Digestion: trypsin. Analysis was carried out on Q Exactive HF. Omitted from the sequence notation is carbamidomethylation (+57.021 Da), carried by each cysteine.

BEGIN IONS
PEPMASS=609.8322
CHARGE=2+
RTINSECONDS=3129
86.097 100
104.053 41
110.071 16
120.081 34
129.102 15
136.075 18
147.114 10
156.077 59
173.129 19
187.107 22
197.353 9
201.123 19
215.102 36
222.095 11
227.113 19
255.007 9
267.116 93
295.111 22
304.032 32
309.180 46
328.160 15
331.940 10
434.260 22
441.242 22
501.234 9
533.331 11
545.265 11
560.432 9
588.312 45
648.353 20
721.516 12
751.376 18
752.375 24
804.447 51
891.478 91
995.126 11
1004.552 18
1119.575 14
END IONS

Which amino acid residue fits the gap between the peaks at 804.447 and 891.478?
The observed gap, 87.031, agrees with the residue mass of serine (S), 87.032.

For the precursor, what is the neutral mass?
1217.650 Da, which is the difference m/z − 1.00728 multiplied by 2.

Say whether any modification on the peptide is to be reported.
None.

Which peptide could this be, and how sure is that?
1. VDISGVDVSSIK | 99%

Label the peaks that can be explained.
* 147.114 = y1
* 434.260 = y4
* 533.331 = y5
* 648.353 = y6
* 804.447 = y8
* 891.478 = y9
* 1004.552 = y10
* 1119.575 = y11
* 215.102 = b2
* 129.102 = y1-H2O
* 187.107 = a2
* 86.097 = Imm-L/I

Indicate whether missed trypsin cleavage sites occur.
Missed cleavages: none.

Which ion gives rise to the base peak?
The m/z 86.097 peak is Imm-L/I, meaning the immonium ion of leucine or isoleucine.

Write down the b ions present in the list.
b2.